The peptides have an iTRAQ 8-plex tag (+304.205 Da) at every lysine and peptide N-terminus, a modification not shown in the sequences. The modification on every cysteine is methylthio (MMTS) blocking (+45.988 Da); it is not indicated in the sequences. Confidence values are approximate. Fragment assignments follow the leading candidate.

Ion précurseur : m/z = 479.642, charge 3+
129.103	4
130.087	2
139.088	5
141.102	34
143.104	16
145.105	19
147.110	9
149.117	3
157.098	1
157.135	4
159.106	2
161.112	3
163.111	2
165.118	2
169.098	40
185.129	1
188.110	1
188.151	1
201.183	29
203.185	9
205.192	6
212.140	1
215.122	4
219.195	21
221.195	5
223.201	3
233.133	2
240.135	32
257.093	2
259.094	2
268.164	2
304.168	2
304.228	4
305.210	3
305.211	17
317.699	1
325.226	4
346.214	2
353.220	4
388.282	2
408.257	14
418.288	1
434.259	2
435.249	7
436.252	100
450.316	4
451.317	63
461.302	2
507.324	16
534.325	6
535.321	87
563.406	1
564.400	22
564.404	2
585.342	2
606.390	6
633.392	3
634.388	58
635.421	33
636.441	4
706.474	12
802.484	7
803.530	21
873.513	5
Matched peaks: y1 (451.317), y2 (564.404), y4 (706.474), y5 (803.530), b1 (436.252), b2 (535.321), b3 (634.388), b5 (802.484), b6 (873.513), a1 (408.257), a2 (507.324), a3 (606.390), int(PA-CO) (141.102), int(PA) (169.098), int(AL) (185.129), int(PAA) (240.135), int(VPA) (268.164), int(PAAL) (353.220), tag ion (305.211)
Ranking:
1) MVVPAALK (prob. 99%)
Bonds covered: 7 of 7
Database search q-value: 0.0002
Neutral mass: 1435.904 Da

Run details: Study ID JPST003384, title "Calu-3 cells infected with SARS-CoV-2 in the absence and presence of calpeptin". Sample origin: Homo sapiens. The sample: strain: Calu-3; material: cells. Protease used: trypsin. Which instrument? TripleTOF 5600.